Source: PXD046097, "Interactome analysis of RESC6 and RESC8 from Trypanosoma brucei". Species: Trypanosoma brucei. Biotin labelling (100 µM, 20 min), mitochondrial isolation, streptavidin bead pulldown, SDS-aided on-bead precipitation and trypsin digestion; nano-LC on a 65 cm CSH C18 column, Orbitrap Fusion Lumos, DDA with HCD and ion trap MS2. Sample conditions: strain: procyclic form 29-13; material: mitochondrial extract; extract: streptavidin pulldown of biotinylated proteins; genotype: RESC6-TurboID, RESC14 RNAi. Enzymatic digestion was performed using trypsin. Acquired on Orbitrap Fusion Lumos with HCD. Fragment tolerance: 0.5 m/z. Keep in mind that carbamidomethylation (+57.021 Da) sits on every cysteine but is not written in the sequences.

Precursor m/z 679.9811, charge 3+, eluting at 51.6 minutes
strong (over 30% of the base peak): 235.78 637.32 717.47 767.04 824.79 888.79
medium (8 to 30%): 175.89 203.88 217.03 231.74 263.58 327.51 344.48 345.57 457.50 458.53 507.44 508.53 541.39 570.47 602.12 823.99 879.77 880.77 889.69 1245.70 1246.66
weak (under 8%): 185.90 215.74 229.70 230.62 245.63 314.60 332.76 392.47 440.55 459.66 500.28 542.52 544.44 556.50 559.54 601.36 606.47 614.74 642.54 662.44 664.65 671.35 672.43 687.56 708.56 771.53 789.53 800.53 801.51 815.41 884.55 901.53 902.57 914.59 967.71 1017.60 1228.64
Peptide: DFEDVCANFFERPVHR (confidence 0.99)
Modified residues: only the fixed ones | Elemental formula: C90H128N26O27S | Precursor mass error: +2.5 ppm | Backbone bonds with an ion: 9 of 15 | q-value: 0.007 | Taxon: Trypanosoma brucei | Observed mass: 2036.921 Da | Stretches of unproven order: D1-F2, A7-N8, P13-R16
Peak labels:
mz,ion
392.47,b3
507.44,b4
508.53,y4
544.44,y8²⁺
606.47,b5
637.32,y10²⁺
664.65,y5
823.99,y13²⁺
879.77,y14-H2O²⁺
888.79,y14²⁺
1228.64,b10-NH3
1245.70,b10
1246.66,b10 isotope